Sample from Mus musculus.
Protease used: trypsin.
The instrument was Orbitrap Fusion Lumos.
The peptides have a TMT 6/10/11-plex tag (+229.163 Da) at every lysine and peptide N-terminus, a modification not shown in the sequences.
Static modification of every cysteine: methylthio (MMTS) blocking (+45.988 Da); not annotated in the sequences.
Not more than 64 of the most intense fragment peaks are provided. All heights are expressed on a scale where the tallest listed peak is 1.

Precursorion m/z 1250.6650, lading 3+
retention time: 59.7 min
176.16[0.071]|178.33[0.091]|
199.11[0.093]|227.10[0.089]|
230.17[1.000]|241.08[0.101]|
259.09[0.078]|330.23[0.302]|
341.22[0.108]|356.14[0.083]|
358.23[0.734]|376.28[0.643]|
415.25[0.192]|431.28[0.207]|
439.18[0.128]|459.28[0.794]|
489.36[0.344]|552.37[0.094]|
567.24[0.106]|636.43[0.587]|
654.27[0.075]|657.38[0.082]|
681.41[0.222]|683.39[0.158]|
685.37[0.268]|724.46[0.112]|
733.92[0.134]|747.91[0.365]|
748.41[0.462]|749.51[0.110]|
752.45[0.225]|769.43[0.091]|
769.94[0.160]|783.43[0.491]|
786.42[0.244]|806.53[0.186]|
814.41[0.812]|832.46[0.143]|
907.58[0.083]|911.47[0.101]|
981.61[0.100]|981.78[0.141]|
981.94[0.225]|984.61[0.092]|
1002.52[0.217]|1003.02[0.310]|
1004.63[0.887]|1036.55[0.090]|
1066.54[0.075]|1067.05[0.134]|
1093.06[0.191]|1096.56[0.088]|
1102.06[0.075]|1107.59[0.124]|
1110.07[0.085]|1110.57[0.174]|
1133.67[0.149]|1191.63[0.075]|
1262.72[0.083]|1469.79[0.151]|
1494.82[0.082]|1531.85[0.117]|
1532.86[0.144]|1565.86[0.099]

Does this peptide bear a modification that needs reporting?
No reportable modification.

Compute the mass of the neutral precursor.
It comes to 3748.973 Da, via (m/z − 1.00728) × 3.

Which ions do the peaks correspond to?
- 230.17: tag ion
- 1004.63: y7
- 814.41: b5
- 459.28: b2
- 358.23: b1
- 376.28: y1
- 636.43: y3
- 783.43: b10++
- 748.41: b9++ isotope
- 747.91: b9++
- 489.36: y2
- 1003.02: b14++ isotope
- 330.23: a1
- 685.37: b4
- 786.42: a5
- 752.45: PPKEA internal
- 681.41: EPPK internal
- 1002.52: b14++
- 431.28: a2
- 1093.06: y18++
- 806.53: y5
- 1110.57: b16++ isotope
- 683.39: b8++
- 1133.67: y8
- 1532.86: y12 isotope
- 1067.05: b15++ isotope
- 439.18: PPED internal
- 1531.85: y12
- 749.51: y4
- 567.24: PPEDQ internal
- 911.47: b6
- 241.08: EE-H2O internal
- 1565.86: b10
- 552.37: PPK internal
- 199.11: TP internal
- 227.10: PE internal
- 1110.07: b16++
- 907.58: y6
- 1262.72: y9
- 356.14: PEE internal
- 657.38: a4
- 1494.82: b9
- 259.09: EE internal
- 1066.54: b15++
- 654.27: PPEDQS internal

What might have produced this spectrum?
* QTPEEPPKEAPPEDQSPTAEEPTGIFLK, probability 0.99

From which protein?
Myosin-binding protein C, fast-type (Mybpc2, Q5XKE0), residues 25 to 52.

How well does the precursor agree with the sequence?
The calculated m/z equals 1250.6625; accordingly, the error equals +2.0 ppm.

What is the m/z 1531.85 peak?
At m/z 1531.85 the ion is y12, which denotes the last 12 residues (PTAEEPTGIFLK), charge 1+.